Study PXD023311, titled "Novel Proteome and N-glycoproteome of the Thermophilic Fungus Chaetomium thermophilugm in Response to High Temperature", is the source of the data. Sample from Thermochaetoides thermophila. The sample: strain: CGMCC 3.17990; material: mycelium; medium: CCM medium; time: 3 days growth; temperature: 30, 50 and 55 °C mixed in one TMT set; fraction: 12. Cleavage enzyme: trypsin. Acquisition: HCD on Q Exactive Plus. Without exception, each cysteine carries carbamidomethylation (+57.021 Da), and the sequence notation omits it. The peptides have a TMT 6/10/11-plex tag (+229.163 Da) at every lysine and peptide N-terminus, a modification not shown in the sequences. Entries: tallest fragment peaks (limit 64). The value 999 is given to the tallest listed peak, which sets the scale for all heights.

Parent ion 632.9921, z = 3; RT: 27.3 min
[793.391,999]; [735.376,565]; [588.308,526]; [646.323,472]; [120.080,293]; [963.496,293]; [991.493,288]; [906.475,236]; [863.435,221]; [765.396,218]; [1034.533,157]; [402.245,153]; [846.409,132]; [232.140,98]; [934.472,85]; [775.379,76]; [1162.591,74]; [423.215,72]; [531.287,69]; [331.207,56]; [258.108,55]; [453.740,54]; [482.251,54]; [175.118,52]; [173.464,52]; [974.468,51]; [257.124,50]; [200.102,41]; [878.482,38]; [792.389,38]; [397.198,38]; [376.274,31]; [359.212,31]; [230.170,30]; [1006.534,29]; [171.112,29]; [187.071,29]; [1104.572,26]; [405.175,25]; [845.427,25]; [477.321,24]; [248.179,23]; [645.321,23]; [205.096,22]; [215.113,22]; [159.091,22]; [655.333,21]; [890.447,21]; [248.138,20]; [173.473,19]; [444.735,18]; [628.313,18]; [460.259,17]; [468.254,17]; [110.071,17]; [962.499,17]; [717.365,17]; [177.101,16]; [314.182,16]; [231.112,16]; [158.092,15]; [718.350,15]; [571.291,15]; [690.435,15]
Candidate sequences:
- ETEGFLGAQFGEAVGR | 0.99
Modifications: only the fixed ones
Calculated mass: 1895.9580 Da
Precursor mass error: -1.9 ppm
Intensity explained: 91%
Bond coverage: 14 of 15
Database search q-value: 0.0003
Protein's organism: Chaetomium thermophilum
Observed mass: 1895.954 Da
Residues whose order the peaks leave open: E3-G4
Peak identities:
[793.391,999] "b5"; [735.376,565] "y7"; [588.308,526] "y6"; [646.323,472] "b4"; [120.080,293] "imm. F"; [963.496,293] "b7"; [991.493,288] "y10"; [906.475,236] "b6"; [863.435,221] "y8"; [765.396,218] "a5"; [1034.533,157] "b8"; [402.245,153] "y4"; [846.409,132] "y8-NH3"; [232.140,98] "y2"; [934.472,85] "y9"; [775.379,76] "b5-H2O"; [1162.591,74] "b9"; [423.215,72] "y8-H2O^2"; [531.287,69] "y5"; [331.207,56] "y3"; [258.108,55] "internal GEA"; [453.740,54] "?"; [482.251,54] "?"; [175.118,52] "y1"; [173.464,52] "?"; [974.468,51] "y10-NH3"; [257.124,50] "internal GAQ"; [200.102,41] "internal AQ"; [878.482,38] "a6"; [792.389,38] "?"; [397.198,38] "?"; [376.274,31] "?"; [359.212,31] "b1"; [230.170,30] "tag ion"; [1006.534,29] "a8"; [171.112,29] "internal LG"; [187.071,29] "internal EG"; [1104.572,26] "y11"; [405.175,25] "internal FGEA"; [845.427,25] "y8-H2O"; [477.321,24] "?"; [248.179,23] "?"; [645.321,23] "?"; [205.096,22] "internal GF"; [215.113,22] "y2-NH3"; [159.091,22] "?"; [655.333,21] "?"; [890.447,21] "?"; [248.138,20] "?"; [173.473,19] "?"; [444.735,18] "?"; [628.313,18] "b4-H2O"; [460.259,17] "b2"; [468.254,17] "?"; [110.071,17] "?"; [962.499,17] "?"; [717.365,17] "y7-H2O"; [177.101,16] "internal GF-CO"; [314.182,16] "y3-NH3"; [231.112,16] "?"; [158.092,15] "y1-NH3"; [718.350,15] "y7-NH3"; [571.291,15] "b3-H2O"; [690.435,15] "?"